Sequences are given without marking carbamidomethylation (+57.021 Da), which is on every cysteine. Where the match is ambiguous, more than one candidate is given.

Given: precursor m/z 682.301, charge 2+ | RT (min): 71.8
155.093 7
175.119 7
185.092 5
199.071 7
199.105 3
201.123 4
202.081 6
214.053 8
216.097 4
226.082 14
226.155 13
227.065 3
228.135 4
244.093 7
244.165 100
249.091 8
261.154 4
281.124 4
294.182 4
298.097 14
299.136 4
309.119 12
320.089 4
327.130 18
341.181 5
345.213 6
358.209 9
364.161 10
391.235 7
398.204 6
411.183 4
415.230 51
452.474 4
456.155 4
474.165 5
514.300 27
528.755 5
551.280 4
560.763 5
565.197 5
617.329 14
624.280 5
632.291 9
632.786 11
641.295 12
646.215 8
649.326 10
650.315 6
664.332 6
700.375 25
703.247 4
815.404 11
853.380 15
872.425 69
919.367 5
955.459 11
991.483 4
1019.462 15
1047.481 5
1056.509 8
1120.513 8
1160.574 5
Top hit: ENTM[Oxidation]GDWVGNPK
Chance of being right: 99%
Other candidates: n/a
Modified residues: oxidation on M4; Monoisotopic mass: 1362.5874 Da; Share of listed intensity explained: 64%; Bond coverage: 9 of 11
Identified fragments:
155.093 7 ?
175.119 7 ?
185.092 5 ?
199.071 7 ?
199.105 3 ?
201.123 4 ?
202.081 6 ?
214.053 8 ?
216.097 4 a(2)
226.082 14 b(2)-H2O
226.155 13 y(2)-H2O
227.065 3 b(2)-NH3
228.135 4 ?
244.093 7 b(2)
244.165 100 y(2)
249.091 8 internal TM[Oxidation]
261.154 4 ?
281.124 4 ?
294.182 4 ?
298.097 14 ?
299.136 4 ?
309.119 12 ?
320.089 4 internal M[Oxidation]GD
327.130 18 b(3)-H2O
341.181 5 y(3)-NH3
345.213 6 ?
358.209 9 y(3)
364.161 10 ?
391.235 7 ?
398.204 6 y(4)-NH3
411.183 4 ?
415.230 51 y(4)
452.474 4 ?
456.155 4 ?
474.165 5 b(4)-H2O
514.300 27 y(5)
528.755 5 y(10)-CH4SO^2
551.280 4 ?
560.763 5 y(10)^2
565.197 5 ?
617.329 14 ?
624.280 5 ?
632.291 9 ?
632.786 11 ?
641.295 12 ?
646.215 8 b(6)-H2O
649.326 10 ?
650.315 6 ?
664.332 6 ?
700.375 25 y(6)
703.247 4 ?
815.404 11 y(7)
853.380 15 ?
872.425 69 y(8)
919.367 5 ?
955.459 11 y(9)-CH4SO
991.483 4 ?
1019.462 15 y(9)
1047.481 5 ?
1056.509 8 y(10)-CH4SO
1120.513 8 y(10)
1160.574 5 ?

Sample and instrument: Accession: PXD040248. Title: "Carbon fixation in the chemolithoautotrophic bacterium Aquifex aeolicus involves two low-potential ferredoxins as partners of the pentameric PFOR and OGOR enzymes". The analysed material came from Aquifex aeolicus. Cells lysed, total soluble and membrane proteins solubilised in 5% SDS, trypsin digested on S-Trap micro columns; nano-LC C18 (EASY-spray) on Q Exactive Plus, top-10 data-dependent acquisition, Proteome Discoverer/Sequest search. Recorded for this sample: strain: VF5; material: cells; medium: SME mineral medium with thiosulfate under H2/CO2; time: late exponential phase; extract: total protein extract (5% SDS), S-Trap digestion. Proteolysis: trypsin. Tandem mass spectra were obtained by HCD.